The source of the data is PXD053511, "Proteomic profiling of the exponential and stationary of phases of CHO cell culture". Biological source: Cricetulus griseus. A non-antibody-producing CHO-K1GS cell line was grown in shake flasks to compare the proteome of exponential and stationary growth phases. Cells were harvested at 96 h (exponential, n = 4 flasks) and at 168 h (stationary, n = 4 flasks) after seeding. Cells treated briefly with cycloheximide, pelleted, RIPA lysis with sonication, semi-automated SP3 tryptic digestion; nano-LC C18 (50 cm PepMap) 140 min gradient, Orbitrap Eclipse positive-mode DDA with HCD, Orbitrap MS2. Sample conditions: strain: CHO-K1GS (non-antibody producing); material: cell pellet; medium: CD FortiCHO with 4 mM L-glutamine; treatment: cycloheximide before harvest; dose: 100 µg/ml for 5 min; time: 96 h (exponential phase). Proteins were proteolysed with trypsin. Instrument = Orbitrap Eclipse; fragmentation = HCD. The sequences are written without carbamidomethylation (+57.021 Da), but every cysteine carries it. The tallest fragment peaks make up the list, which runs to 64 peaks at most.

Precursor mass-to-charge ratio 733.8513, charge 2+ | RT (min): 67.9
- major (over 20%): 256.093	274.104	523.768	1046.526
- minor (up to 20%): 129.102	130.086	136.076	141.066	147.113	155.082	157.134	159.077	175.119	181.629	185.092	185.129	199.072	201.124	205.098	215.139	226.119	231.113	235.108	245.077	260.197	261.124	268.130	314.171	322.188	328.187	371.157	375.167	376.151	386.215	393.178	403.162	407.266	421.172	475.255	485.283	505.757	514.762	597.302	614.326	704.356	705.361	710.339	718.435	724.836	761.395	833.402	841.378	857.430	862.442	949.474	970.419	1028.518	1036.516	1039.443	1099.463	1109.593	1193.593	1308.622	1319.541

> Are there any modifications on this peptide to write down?
No, there is none to report.

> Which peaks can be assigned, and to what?
y(1) = 175.119 | y(4) = 386.215 | y(5) = 485.283 | y(6) = 614.326 | y(7) = 761.395 | y(8) = 862.442 | y(9) = 949.474 | y(10) = 1046.526 | y(10)^2+ = 523.768 | y(11) = 1193.593 | y(11)^2+ = 597.302 | y(12) = 1308.622 | b(2) = 159.077 | b(3) = 274.104 | b(4) = 421.172 | y(10)-H2O = 1028.518 | y(10)-H2O^2+ = 514.762 | b(2)-H2O = 141.066 | b(3)-H2O = 256.093 | b(4)-H2O = 403.162 | a(4) = 393.178 | internal-GP = 155.082 | internal-PS = 185.092

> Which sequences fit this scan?
GTDFPSTFEVGPGR
Probability correct: 99%

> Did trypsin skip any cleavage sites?
Missed cleavages: none.

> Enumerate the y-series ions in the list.
y1, y4, y5, y6, y7, y8, y9, y10, y11 and y12.

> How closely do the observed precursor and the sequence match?
Calculated m/z 733.8492 implies an error of +2.9 ppm.

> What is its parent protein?
Malonyl-CoA-acyl carrier protein transacylase, mitochondrial (I79_015852, G3HXT8), residues 385 to 398 (shared; other genes: 1).